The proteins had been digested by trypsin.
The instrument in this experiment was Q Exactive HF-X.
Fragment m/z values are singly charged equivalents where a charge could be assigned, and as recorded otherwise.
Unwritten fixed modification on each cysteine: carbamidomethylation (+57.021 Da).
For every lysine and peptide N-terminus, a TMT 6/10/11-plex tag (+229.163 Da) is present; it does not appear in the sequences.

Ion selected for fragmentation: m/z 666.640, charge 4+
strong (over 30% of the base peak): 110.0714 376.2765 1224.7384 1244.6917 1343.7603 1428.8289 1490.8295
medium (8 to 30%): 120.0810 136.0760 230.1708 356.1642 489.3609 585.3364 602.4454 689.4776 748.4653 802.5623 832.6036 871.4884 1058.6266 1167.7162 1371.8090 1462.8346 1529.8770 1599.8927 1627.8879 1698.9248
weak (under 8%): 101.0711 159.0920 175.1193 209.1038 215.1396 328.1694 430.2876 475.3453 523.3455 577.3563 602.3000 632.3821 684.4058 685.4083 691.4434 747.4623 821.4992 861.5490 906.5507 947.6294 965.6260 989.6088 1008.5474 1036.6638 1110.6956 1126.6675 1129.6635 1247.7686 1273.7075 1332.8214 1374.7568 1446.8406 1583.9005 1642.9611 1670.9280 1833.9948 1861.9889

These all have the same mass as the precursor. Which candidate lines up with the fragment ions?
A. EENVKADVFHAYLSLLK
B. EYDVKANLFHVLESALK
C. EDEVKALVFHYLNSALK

Answer: A

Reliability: 99%
Annotated peaks: 110.0714 H immonium, 120.0810 F immonium, 136.0760 Y immonium, 209.1038 int HA, 230.1708 intact tag, 376.2765 y1, 489.3609 y2, 602.3000 b3, 602.4454 y3, 689.4776 y4, 802.5623 y5, 965.6260 y6, 1036.6638 y7, 1058.6266 b5, 1129.6635 b6, 1244.6917 b7, 1343.7603 b8, 1462.8346 a9, 1490.8295 b9, 1599.8927 a10, 1627.8879 b10, 1670.9280 a11, 1698.9248 b11, 1833.9948 a12, 1861.9889 b12